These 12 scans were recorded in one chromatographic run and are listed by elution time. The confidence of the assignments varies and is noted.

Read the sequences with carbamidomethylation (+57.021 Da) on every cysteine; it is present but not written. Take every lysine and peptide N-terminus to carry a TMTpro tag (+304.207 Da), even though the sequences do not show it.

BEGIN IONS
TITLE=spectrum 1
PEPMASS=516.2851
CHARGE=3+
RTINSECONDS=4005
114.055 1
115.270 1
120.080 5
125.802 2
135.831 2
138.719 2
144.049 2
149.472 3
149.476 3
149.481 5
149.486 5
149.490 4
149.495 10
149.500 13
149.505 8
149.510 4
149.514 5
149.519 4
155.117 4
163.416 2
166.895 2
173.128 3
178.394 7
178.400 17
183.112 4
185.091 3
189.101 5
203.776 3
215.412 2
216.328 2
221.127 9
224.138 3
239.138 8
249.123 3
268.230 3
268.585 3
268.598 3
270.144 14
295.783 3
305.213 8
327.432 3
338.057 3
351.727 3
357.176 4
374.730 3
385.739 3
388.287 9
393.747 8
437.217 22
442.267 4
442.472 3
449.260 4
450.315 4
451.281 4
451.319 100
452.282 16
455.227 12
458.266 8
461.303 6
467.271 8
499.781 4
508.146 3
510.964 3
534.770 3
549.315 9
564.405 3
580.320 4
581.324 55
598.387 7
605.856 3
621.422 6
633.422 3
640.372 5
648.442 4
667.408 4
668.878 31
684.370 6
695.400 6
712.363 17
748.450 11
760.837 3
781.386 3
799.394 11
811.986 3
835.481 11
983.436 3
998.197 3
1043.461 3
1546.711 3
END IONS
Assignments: 451.319 (y1), 581.324 (b2), 712.363 (b3), 452.282 (b1), 748.450 (y4), 799.394 (b4), 835.481 (y5), 305.213 (tag ion), 684.370 (a3), 120.080 (imm. F), 564.405 (y2), 374.730 (y4^2+), 781.386 (b4-18), 633.422 (y3), 983.436 (b6)
Candidate peptides:
  FEMSDS[-18.0106]LK - 0.90
Matched intensity: 40% | Backbone bonds with an ion: 7 of 7 | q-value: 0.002

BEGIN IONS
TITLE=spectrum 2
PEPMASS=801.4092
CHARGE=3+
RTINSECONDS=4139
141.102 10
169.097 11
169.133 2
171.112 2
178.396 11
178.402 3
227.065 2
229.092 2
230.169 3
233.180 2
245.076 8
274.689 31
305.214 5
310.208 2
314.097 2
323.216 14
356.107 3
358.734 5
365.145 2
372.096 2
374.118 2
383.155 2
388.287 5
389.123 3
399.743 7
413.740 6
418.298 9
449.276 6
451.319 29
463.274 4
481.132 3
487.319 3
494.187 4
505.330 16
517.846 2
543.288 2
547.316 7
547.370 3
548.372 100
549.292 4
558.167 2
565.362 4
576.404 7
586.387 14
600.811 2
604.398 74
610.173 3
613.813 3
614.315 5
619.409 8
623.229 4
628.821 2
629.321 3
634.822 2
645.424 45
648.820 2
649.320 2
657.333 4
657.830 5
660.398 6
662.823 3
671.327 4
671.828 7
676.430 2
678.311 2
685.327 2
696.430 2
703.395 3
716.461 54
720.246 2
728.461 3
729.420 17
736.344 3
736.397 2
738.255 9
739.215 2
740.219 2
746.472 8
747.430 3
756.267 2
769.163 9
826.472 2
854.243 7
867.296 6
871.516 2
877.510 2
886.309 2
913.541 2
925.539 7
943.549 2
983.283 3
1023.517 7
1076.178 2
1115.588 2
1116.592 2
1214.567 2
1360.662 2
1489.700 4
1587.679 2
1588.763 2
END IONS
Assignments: 548.372 (y2), 645.424 (y3), 274.689 (y2^2+), 451.319 (y1), 729.420 (b5-98), 323.216 (y3^2+), 746.472 (y4), 925.539 (b7-98), 1023.517 (b7), 547.316 (b3), 660.398 (b4), 305.214 (tag ion), 728.461 (y4-18), 877.510 (y5), 826.472 (b6-98)
Candidate peptides:
  GGQLS[+79.9663]PVCN[+0.9840]GGIMTPPK - 0.85
  another sequence or form - 0.15
Matched intensity: 38% | Backbone bonds with an ion: 8 of 16

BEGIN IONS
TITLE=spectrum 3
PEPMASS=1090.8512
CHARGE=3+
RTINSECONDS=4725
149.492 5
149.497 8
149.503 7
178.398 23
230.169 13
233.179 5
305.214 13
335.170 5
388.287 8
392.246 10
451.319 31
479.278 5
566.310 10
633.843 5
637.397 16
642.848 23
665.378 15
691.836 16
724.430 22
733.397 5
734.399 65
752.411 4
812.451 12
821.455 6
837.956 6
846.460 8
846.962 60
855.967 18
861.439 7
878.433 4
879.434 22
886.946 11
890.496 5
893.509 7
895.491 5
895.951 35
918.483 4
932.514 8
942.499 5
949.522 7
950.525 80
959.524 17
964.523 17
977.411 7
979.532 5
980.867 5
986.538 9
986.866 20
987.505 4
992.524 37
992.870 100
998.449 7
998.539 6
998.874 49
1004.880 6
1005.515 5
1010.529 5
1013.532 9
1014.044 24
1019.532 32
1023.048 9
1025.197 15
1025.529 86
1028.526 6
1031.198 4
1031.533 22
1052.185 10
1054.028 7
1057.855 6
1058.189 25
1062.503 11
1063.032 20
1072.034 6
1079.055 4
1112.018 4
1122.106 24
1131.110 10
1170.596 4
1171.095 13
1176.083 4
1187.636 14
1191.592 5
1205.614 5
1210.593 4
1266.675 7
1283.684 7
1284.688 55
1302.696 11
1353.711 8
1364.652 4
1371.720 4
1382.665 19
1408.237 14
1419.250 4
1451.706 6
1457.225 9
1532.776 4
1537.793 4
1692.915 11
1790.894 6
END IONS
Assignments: 950.525 (y5), 734.399 (b5-98), 1284.688 (y9-98), 895.951 (b11-98^2+), 451.319 (y1), 1058.189 (parent-98^3+), 642.848 (y9-98^2+), 724.430 (y3), 1382.665 (y9), 637.397 (y2), 691.836 (y9^2+), 665.378 (b4), 1187.636 (y8-98), 305.214 (tag ion), 1171.095 (y15-98^2+), 812.451 (b10-98^2+), 392.246 (b1), 566.310 (b3), 932.514 (y5-18), 861.439 (b10^2+), 998.449 (b7-18), 1028.526 (b14-98^2+), 1790.894 (b11-98), 479.278 (b2), 942.499 (y11-98^2+), 1005.515 (b8-98), 1191.592 (b9-98), 1079.055 (y13-98^2+), 1112.018 (b15-98^2+), 918.483 (b7-98), 1364.652 (y9-18)
Candidate peptides:
  SSSVS[+79.9663]PSSWKS[+79.9663]PPAS[+79.9663]PESWK - 0.90
  SSSVSPS[+79.9663]SWKS[+79.9663]PPAS[+79.9663]PESWK - 0.10
These differ only in where the modification sits.
Matched intensity: 37% | Backbone bonds with an ion: 10 of 19

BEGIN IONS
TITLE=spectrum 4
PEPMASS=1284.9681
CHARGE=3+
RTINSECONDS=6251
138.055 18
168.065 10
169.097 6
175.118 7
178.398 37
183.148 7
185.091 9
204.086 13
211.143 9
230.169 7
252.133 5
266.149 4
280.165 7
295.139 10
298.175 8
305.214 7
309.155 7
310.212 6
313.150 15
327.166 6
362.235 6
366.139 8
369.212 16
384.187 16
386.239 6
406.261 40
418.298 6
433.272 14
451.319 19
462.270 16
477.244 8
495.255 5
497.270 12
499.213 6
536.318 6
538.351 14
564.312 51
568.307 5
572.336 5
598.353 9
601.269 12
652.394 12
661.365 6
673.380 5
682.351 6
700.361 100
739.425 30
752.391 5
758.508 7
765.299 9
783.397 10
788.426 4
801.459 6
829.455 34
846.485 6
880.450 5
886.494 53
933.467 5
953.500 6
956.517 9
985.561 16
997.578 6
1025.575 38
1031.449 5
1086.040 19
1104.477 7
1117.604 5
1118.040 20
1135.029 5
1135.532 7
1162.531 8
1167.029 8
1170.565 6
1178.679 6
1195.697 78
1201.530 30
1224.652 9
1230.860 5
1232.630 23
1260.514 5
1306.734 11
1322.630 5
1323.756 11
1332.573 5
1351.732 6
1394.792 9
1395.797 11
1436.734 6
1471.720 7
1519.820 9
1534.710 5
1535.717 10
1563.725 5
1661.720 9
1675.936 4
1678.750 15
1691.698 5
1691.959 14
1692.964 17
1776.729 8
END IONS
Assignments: 1195.697 (y8), 886.494 (y5), 406.261 (b1), 739.425 (y4), 451.319 (y1), 1692.964 (y13 isotope), 384.187 (int PSQA), 985.561 (y6), 369.212 (int APSL), 313.150 (int PSQ), 1678.750 (b13-98), 1691.959 (y13), 538.351 (y2), 497.270 (int PSLAQ), 652.394 (y3), 1395.797 (y10 isotope), 1323.756 (y9), 1306.734 (y9-17), 295.139 (int PSQ-18), 598.353 (y8^2+), 1394.792 (y10), 1776.729 (b13), 298.175 (int PSL), 1162.531 (b8-98), 280.165 (int PSL-18), 305.214 (tag ion), 1178.679 (y8-17), 846.485 (y13^2+), 310.212 (int PLV), 1031.449 (b6), 933.467 (b6-98), 1260.514 (b8), 673.380 (b4-98), 572.336 (b3-98), 1563.725 (b12-98)
Candidate peptides:
  TPS[+79.9663]TMENDSSNLDPSQAPSLAQPLVFSNSK via the M+2 peak - 0.65
  TPST[+79.9663]MENDSSNLDPSQAPSLAQPLVFSNSK via the M+2 peak - 0.30
These differ only in where the modification sits.

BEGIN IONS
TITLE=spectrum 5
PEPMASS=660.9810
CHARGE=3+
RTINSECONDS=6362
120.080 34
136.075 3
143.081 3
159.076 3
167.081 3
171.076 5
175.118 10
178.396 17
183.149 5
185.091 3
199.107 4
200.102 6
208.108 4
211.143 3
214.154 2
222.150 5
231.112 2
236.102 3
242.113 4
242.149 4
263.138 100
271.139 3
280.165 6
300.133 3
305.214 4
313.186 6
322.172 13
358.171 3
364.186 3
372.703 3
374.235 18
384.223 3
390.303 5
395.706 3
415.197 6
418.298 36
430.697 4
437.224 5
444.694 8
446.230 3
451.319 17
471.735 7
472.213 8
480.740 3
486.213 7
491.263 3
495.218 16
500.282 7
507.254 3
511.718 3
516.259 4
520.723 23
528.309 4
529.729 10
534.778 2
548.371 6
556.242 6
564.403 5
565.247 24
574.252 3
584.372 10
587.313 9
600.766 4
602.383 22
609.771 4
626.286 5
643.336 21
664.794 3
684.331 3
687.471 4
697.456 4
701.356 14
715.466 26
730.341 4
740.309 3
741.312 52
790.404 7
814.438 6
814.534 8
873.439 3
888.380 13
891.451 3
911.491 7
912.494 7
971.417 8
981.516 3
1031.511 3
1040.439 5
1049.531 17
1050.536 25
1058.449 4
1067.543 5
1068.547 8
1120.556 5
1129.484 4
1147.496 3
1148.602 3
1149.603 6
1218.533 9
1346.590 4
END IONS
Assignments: 263.138 (y2), 741.312 (b4), 120.080 (imm. F), 643.336 (b4-98), 888.380 (b5), 1218.533 (b9), 971.417 (b6-18), 472.213 (b1), 790.404 (b5-98), 313.186 (int AQL), 626.286 (b3), 1120.556 (b9-98), 1058.449 (b7-18), 305.214 (tag ion), 1129.484 (b8-18), 528.309 (b3-98), 1346.590 (b10), 364.186 (y3), 384.223 (int AAQL), 271.139 (int AAQ), 358.171 (int SAAQ), 891.451 (b6-98), 1147.496 (b8)
Candidate peptides:
  S[+79.9663]PGDFTSAAQLASTPF - 0.99
Matched intensity: 35% | Backbone bonds with an ion: 9 of 15 | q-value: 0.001

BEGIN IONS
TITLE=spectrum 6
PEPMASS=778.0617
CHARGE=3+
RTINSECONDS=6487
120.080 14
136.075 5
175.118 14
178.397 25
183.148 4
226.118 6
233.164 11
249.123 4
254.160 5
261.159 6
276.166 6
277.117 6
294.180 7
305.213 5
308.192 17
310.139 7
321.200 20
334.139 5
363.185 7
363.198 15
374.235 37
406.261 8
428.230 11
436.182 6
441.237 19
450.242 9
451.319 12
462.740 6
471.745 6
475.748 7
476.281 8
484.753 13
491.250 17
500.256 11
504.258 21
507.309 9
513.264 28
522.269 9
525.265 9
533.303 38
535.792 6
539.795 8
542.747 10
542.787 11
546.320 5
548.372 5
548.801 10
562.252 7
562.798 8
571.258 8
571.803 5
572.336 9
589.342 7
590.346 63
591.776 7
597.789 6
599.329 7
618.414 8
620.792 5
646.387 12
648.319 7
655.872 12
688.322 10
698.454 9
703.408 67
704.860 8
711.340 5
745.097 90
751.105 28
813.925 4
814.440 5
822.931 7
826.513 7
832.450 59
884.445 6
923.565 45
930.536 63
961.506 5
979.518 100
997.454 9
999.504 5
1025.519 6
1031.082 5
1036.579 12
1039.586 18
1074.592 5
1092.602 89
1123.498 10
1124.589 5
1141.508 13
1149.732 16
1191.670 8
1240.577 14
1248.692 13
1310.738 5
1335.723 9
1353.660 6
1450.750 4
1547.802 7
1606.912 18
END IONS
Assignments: 979.518 (y9), 1092.602 (y10), 703.408 (y7), 590.346 (b3-98), 832.450 (y8), 533.303 (y5), 363.198 (y3), 175.118 (y1), 1240.577 (b9), 120.080 (imm. F), 1248.692 (y12), 1141.508 (b8), 646.387 (y6), 233.164 (int LF-28), 688.322 (b3), 1123.498 (b8-18), 997.454 (b6), 507.309 (b2), 1335.723 (y13), 406.261 (b1), 476.281 (y4), 1191.670 (y11), 822.931 (y16^2+), 310.139 (int PPD), 1547.802 (y15), 261.159 (int LF), 277.117 (int FE), 276.166 (y2), 1353.660 (b10), 305.213 (tag ion), 961.506 (y9-18), 814.440 (y8-18), 1074.592 (y10-18), 334.139 (int FEG), 1450.750 (y14), 813.925 (y16-18^2+), 249.123 (int FE-28)
Candidate peptides:
  TTT[+79.9663]PPDSGVLFEGLGISTR - 0.98
Matched intensity: 45% | Backbone bonds with an ion: 18 of 18 | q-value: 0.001

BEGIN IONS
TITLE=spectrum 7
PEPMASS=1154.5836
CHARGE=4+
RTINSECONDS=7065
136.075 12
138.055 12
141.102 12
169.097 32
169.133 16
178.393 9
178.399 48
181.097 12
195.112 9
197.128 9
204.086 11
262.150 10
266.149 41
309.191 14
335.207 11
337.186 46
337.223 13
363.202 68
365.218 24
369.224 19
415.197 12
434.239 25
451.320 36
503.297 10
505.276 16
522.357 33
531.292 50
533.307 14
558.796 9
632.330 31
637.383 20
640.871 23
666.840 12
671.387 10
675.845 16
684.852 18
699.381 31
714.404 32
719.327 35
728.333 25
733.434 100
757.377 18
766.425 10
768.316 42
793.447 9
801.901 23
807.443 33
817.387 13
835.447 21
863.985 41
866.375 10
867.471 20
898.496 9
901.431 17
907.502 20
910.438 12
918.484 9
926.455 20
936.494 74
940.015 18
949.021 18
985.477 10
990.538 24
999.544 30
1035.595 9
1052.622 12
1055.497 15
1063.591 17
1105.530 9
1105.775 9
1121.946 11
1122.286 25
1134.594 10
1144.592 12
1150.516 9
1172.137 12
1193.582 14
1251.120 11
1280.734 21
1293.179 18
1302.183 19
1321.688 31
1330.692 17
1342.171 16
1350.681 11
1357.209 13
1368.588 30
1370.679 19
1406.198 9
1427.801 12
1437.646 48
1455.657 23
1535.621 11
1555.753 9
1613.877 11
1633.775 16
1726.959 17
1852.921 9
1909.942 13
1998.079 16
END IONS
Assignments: 363.202 (int PPPA), 531.292 (int PPPAPA), 1437.646 (y10-98), 337.186 (int PAPA), 768.316 (y10^2+), 863.985 (b9^2+), 266.149 (int PPA), 451.320 (y1), 719.327 (y10-98^2+), 522.357 (y2), 807.443 (b8^2+), 714.404 (b7^2+), 999.544 (b12-18^2+), 434.239 (int PPAPA), 365.218 (int PAPV), 640.871 (b6^2+), 1280.734 (b6), 637.383 (y3), 907.502 (b10^2+), 926.455 (y5), 949.021 (b11-18^2+), 901.431 (y14-98^2+), 1726.959 (b9), 505.276 (int PAPAPA), 1633.775 (y12-98), 1998.079 (b12-18), 1055.497 (y6), 533.307 (int PAPAPV), 817.387 (y12-98^2+), 1427.801 (b7), 1052.622 (b4), 1535.621 (y10), 1613.877 (b8), 766.425 (y4), 866.375 (y12^2+), 985.477 (y16-98^2+), 1035.595 (b4-17), 898.496 (b10-18^2+)
Candidate peptides:
  KAEDLDFWLSTTPPPAPAPAPAPVPST[+79.9663]DECEDAK via the M+2 peak - 0.45
  KAEDLDFWLSTTPPPAPAPAPAPVPS[+79.9663]TDECEDAK via the M+2 peak - 0.40
These differ only in where the modification sits.

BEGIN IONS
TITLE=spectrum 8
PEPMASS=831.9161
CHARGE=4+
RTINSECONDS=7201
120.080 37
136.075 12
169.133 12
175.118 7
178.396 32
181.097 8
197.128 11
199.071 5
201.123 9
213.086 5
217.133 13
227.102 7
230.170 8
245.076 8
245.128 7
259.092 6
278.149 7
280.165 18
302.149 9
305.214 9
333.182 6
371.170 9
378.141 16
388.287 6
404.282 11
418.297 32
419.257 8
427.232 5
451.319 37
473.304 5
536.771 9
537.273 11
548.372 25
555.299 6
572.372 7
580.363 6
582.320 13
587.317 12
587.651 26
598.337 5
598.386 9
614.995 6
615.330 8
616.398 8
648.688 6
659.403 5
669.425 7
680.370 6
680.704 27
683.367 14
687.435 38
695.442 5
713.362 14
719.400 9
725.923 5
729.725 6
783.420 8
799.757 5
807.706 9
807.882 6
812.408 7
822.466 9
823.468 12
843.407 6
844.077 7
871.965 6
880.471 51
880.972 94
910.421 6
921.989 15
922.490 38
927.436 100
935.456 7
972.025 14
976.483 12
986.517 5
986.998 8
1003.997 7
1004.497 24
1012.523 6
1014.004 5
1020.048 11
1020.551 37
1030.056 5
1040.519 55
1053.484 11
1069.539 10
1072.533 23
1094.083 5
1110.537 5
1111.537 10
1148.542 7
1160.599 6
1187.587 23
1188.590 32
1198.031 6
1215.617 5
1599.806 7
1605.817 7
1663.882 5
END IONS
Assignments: 927.436 (b5), 880.972 (y12^2+ isotope), 1040.519 (b6), 880.471 (y12^2+), 922.490 (y13-98^2+ isotope), 120.080 (imm. F), 1020.551 (y15-98^2+ isotope), 451.319 (y1), 1188.590 (b7 isotope), 587.651 (y12^3+ isotope), 1187.587 (b7), 378.141 (int PVT[+79.9663]), 921.989 (y13-98^2+), 683.367 (b3), 582.320 (b2), 587.317 (y12^3+), 136.075 (imm. Y), 1020.048 (y15-98^2+), 305.214 (tag ion), 419.257 (b1), 783.420 (y10^2+), 812.408 (b4), 871.965 (y12-17^2+), 1012.523 (a6), 580.363 (y2)
Candidate peptides:
  NYTEDIFPVT[+79.9663]PPELEETIRDEK via the M+1 peak - 0.90
Matched intensity: 48% | Backbone bonds with an ion: 11 of 21 | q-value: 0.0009

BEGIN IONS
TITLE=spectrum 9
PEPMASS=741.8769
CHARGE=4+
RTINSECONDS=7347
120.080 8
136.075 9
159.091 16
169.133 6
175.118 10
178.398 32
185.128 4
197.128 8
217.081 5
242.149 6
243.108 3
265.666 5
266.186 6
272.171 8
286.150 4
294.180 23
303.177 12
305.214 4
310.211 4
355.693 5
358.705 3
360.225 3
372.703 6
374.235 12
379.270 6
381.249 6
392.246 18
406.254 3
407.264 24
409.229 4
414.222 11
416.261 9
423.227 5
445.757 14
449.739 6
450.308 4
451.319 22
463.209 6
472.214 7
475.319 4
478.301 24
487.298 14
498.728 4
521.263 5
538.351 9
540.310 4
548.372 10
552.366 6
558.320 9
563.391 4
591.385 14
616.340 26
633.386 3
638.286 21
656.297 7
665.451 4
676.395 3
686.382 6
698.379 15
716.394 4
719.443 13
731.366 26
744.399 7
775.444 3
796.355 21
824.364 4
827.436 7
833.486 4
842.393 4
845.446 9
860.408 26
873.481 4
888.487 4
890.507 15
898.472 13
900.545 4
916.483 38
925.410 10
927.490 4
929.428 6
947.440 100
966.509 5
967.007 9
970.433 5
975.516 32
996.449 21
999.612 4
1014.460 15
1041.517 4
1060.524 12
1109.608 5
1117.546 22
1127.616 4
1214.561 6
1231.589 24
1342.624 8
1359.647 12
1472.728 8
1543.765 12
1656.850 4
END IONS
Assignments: 947.440 (y8), 916.483 (b6-98), 975.516 (y18^2+), 731.366 (y6), 860.408 (y7), 616.340 (y5), 478.301 (int PPVIA), 407.264 (int PPVI), 1231.589 (y11), 294.180 (int PPV), 1117.546 (y10), 996.449 (b6-18), 638.286 (b3-18), 159.091 (imm. W), 1014.460 (b6), 591.385 (int PPVIAL), 487.298 (y4), 1359.647 (y12), 1060.524 (y9), 303.177 (y2), 1543.765 (y14), 925.410 (b5-18), 175.118 (y1), 845.446 (b5-98), 558.320 (b3-98), 416.261 (y3), 967.007 (y18-17^2+), 197.128 (int PV), 1472.728 (y13), 1342.624 (y12-17), 472.214 (b1), 744.399 (b4-98), 656.297 (b3), 381.249 (int PVIA), 929.428 (y8-18), 169.133 (int PV-28), 1214.561 (y11-17), 242.149 (int LQ), 966.509 (y18-18^2+), 217.081 (int SE), 824.364 (b4-18), 1656.850 (y15), 310.211 (int PVI), 286.150 (y2-17), 185.128 (int IA), 305.214 (tag ion), 243.108 (int QN)
Candidate peptides:
  S[+79.9663]PSWTAPPVIALQNGLSEDEALQR via the M+1 peak - 0.80
  SPS[+79.9663]WTAPPVIALQNGLSEDEALQR via the M+1 peak - 0.15
These differ only in where the modification sits.

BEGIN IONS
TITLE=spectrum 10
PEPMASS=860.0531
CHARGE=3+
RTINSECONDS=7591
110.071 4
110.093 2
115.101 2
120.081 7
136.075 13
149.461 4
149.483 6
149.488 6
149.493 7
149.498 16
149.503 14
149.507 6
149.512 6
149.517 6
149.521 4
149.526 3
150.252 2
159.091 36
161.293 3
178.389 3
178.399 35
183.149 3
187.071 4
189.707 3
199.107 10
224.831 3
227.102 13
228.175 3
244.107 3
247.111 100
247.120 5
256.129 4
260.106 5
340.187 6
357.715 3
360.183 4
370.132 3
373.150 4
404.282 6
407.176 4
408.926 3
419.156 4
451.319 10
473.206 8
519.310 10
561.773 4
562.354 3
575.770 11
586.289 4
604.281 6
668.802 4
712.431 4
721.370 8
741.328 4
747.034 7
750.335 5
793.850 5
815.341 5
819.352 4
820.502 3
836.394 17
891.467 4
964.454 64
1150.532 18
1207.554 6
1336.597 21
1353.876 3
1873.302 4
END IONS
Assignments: 247.111 (y2), 964.454 (b6), 159.091 (imm. W), 1336.597 (b9), 1150.532 (b7), 836.394 (b5), 227.102 (int PE), 136.075 (imm. Y), 199.107 (int PE-28), 519.310 (b2), 473.206 (y4), 721.370 (b4), 120.081 (imm. F), 404.282 (b1), 1207.554 (b8), 340.187 (int LPE), 260.106 (int CV), 373.150 (int WGE), 586.289 (y5), 187.071 (int GE), 407.176 (int CVF), 244.107 (int WG)
Candidate peptides:
  VDSDDQWGEYSCVFLPEPM - 0.99
Matched intensity: 59% | Backbone bonds with an ion: 11 of 18 | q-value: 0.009

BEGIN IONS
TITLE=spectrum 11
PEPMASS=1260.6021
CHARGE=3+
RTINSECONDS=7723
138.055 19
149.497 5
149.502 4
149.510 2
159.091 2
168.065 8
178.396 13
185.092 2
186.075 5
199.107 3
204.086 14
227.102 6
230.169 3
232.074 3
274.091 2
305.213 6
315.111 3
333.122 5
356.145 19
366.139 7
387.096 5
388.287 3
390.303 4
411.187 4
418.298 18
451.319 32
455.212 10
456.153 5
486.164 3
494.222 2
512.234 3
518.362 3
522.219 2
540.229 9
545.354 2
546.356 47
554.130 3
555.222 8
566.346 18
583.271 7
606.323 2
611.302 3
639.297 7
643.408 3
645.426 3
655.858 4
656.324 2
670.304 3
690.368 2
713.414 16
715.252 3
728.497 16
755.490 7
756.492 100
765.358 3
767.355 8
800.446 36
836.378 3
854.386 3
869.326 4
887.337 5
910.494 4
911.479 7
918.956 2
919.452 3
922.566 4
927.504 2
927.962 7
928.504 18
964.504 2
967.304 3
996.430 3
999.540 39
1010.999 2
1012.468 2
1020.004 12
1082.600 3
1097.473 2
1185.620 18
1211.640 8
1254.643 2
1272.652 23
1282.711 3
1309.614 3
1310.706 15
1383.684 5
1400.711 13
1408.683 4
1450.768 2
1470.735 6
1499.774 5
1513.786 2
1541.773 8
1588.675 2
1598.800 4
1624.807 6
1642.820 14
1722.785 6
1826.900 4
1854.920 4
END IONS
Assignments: 756.492 (b4), 546.356 (b2), 999.540 (y6), 800.446 (y4), 451.319 (y1), 1272.652 (y8), 356.145 (int PEE), 1185.620 (y7), 566.346 (y2), 928.504 (y5), 418.298 (b1), 713.414 (y3), 728.497 (a4), 1310.706 (b9-98), 1642.820 (b12-98), 1400.711 (y9), 1020.004 (y15^2+), 455.212 (int PEEV), 540.229 (int PSPEE), 1541.773 (b11-98), 1211.640 (b8-98), 639.297 (int PSPEEV), 911.479 (y5-17), 583.271 (int PEEVQ), 927.962 (y13^2+), 305.213 (tag ion), 1722.785 (b12-18), 227.102 (int PE), 1470.735 (b10-98), 1499.774 (y10), 1383.684 (y9-17), 333.122 (int CAT), 411.187 (int PSPE), 1408.683 (b9), 1854.920 (y13), 910.494 (y5-18), 390.303 (a1), 1826.900 (b14-98), 922.566 (b6-98), 670.304 (int PEEVQS), 643.408 (b3), 554.130 (int PS[+79.9663]CE), 518.362 (a2), 232.074 (int CA), 1309.614 (b8), 315.111 (int CAT-18), 919.452 (y13-17^2+), 1082.600 (b7-98), 199.107 (int TP), 159.091 (imm. W), 1010.999 (y15-18^2+), 185.092 (int PS), 1254.643 (y8-18), 918.956 (y13-18^2+)
Candidate peptides:
  LQPLPS[+79.9663]CEVCATPSPEEVQSWAQSFDK via the M+1 peak - 0.99
Matched intensity: 76% | Backbone bonds with an ion: 18 of 26 | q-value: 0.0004

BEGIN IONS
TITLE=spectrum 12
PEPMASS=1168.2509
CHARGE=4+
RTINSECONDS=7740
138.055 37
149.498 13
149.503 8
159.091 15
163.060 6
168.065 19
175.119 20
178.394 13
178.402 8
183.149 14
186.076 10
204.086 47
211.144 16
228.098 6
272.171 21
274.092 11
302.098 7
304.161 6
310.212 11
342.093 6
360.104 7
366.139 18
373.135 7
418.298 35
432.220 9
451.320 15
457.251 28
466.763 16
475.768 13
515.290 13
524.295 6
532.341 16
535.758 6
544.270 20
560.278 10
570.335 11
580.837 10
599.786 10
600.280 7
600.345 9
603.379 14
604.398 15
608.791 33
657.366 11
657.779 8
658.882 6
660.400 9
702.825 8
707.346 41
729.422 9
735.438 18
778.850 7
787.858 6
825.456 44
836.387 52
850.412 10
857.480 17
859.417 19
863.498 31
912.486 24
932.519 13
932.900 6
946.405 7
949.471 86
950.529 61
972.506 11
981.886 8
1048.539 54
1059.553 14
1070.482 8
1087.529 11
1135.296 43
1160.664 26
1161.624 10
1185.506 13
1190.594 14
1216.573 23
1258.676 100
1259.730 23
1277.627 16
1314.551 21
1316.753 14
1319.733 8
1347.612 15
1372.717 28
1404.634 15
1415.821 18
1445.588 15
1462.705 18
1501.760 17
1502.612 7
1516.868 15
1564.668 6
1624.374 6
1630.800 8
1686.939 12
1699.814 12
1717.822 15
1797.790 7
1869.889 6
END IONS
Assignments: 1258.676 (y10), 949.471 (y7), 1048.539 (y8), 836.387 (y6), 707.346 (y5), 418.298 (b1), 1372.717 (y11), 1216.573 (b9-98), 1314.551 (b9), 175.119 (y1), 1501.760 (y12), 857.480 (b6-98), 532.341 (b2), 211.144 (int PI), 1445.588 (b10), 159.091 (imm. W), 1347.612 (b10-98), 1404.634 (b11-98), 183.149 (int PI-28), 603.379 (b3), 1185.506 (b8), 1087.529 (b8-98), 972.506 (b7-98), 310.212 (int PIV), 1161.624 (y9), 560.278 (y4), 729.422 (b5-98), 660.400 (b4), 432.220 (y3), 1070.482 (b7), 1630.800 (y13), 360.104 (int DDE), 1502.612 (b11), 373.135 (int EEN), 302.098 (int GED), 304.161 (y2), 1564.668 (b12-98), 342.093 (int DDE-18)
Candidate peptides:
  INAGS[+79.9663]QDDEMGCTWGMGEDAVEDDAEENPIVLEFQQER via the M+1 peak - 0.99
Matched intensity: 44% | Backbone bonds with an ion: 22 of 37 | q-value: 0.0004

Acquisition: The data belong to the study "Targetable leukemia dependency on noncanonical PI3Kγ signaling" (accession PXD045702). The sample was sourced from Homo sapiens. Conditions of this sample: extract: phosphopeptide enrichment (Fe-NTA). Proteins were digested with trypsin. Acquisition details: instrument Orbitrap Fusion Lumos, fragmentation HCD.